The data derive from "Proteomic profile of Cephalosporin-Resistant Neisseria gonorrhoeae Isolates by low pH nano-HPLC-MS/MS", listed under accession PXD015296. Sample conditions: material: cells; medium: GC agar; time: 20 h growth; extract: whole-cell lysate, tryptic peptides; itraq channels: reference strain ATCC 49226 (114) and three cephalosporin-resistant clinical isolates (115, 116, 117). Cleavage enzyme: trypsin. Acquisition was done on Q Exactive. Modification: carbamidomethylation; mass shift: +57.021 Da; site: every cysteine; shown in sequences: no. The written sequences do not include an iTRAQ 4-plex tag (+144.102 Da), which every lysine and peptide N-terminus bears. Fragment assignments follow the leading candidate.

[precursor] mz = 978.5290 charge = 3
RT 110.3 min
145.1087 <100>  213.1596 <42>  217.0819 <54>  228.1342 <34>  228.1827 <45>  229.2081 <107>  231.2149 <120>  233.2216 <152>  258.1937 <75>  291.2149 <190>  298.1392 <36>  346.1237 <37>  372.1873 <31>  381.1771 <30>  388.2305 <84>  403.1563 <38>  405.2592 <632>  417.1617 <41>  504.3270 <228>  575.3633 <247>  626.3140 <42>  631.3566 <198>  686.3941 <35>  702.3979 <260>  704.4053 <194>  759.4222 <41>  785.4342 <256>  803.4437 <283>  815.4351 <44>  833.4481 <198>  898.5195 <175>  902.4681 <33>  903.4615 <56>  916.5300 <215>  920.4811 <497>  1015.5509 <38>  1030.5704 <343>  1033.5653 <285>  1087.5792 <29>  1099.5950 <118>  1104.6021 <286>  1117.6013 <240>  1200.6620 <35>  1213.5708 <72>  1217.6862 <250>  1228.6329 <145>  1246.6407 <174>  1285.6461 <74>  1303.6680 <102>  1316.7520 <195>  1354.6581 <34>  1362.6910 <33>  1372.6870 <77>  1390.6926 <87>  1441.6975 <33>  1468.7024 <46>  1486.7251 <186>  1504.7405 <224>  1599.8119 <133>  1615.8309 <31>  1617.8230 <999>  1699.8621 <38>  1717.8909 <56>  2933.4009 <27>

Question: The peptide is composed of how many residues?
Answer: 25 residues.

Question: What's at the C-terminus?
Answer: That is lysine (K).

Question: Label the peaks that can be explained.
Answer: {"1617.8230": "b14", "405.2592": "b2", "920.4811": "y7", "1030.5704": "b8", "1104.6021": "y9", "1033.5653": "y8", "803.4437": "b6", "702.3979": "b5", "785.4342": "b6-H2O", "1217.6862": "y10", "575.3633": "y4", "1117.6013": "b9", "504.3270": "y3", "1504.7405": "b13", "916.5300": "b7", "631.3566": "b4", "833.4481": "y6", "1316.7520": "y11", "704.4053": "y5", "291.2149": "y1", "1486.7251": "b13-H2O", "898.5195": "b7-H2O", "1246.6407": "b10", "1228.6329": "b10-H2O", "1599.8119": "b14-H2O", "1099.5950": "b9-H2O", "1303.6680": "b11", "145.1087": "intact tag", "1390.6926": "b12", "388.2305": "y2-NH3", "1372.6870": "b12-H2O", "258.1937": "b1", "1285.6461": "b11-H2O", "903.4615": "y7-NH3", "217.0819": "SE internal", "815.4351": "y6-H2O", "626.3140": "PEATLN internal", "213.1596": "IV internal", "417.1617": "SEEA internal", "1015.5509": "y8-H2O", "1699.8621": "b15-NH3", "346.1237": "SEE internal", "298.1392": "PEA internal", "686.3941": "y5-H2O", "1200.6620": "y10-NH3", "228.1342": "LN internal", "902.4681": "y7-H2O", "372.1873": "GSNI internal", "1087.5792": "y9-NH3"}

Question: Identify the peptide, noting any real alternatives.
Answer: LFPEATLNSEGSNIVLALSEEAVNK (0.99)

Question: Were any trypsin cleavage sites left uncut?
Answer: Count: 0.

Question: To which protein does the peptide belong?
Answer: Protein translocase subunit SecD (secD, A0AAX2TQ52), residues 196 to 220.

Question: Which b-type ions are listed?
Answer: b1, b2, b4, b5, b6, b7, b8, b9, b10, b11, b12, b13 and b14.